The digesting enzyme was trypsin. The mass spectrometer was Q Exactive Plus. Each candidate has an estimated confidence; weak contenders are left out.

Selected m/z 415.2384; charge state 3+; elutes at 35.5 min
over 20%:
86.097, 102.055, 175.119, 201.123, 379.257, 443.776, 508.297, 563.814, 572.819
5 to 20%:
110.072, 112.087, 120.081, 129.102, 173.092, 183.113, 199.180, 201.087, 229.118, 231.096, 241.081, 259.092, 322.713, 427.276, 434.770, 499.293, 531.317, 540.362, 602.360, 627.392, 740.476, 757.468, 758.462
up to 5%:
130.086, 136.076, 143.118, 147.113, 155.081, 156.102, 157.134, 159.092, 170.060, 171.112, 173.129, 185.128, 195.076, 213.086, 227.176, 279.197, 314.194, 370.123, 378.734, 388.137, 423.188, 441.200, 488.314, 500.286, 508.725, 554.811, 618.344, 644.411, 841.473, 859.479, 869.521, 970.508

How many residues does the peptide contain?
The peptide is 10 residues long.

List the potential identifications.
VEEELSLLRR
Confidence: very high

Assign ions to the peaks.
y8++: 508.30
y9++: 572.82
L/I immonium: 86.10
a2: 201.12
y1: 175.12
y9-H2O++: 563.81
y7++: 443.78
y6++: 379.26
E immonium: 102.06
b2: 229.12
y5-NH3: 627.39
y8-H2O++: 499.29
int. EE: 259.09
int. EE-H2O: 241.08
int. EE-CO: 231.10
y3-NH3: 427.28
y5++: 322.71
R-NH3 immonium: 112.09
y6-NH3: 740.48
y4-NH3: 540.36
y7-H2O++: 434.77
int. LL-CO: 199.18
int. EEE-H2O: 370.12
int. LL: 227.18
y2-NH3: 314.19
y4++: 279.20
y7-NH3: 869.52
int. EEE: 388.14

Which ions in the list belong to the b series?
b2.

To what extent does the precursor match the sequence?
The theoretical m/z is 415.2383, which gives an error of +0.1 ppm.

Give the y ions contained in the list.
y1, y4, y5, y6, y7, y8 and y9.